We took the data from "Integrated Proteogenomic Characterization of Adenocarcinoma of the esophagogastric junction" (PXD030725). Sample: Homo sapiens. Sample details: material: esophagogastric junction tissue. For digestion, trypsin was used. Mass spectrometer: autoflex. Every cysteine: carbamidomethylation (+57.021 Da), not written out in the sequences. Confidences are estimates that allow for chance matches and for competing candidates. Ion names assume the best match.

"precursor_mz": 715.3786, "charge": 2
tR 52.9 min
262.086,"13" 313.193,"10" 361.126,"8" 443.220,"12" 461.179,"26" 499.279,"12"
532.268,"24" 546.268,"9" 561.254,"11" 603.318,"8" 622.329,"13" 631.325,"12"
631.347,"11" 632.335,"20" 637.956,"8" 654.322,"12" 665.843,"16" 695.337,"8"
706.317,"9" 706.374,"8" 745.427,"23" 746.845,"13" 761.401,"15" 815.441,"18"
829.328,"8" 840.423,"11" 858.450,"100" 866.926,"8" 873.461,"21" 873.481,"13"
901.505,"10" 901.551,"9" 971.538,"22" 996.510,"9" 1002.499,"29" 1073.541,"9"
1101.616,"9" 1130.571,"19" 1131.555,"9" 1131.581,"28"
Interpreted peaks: 1002.50 = y9; 532.27 = y5; 873.46 = y8; 1130.57 = y11; 665.84 = y13²⁺; 622.33 = y12²⁺; 631.35 = y6; 1073.54 = y10; 706.37 = precursor-H2O²⁺
Rank 1: VSIGAEEIVDGNVK
Estimated probability: 0.99
Modified residues: none | Calculated monoisotopic mass: 1428.7460 Da | Precursor error: -2.4 ppm | Matched intensity: 24% | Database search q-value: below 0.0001 | Termini: one end was not made by the enzyme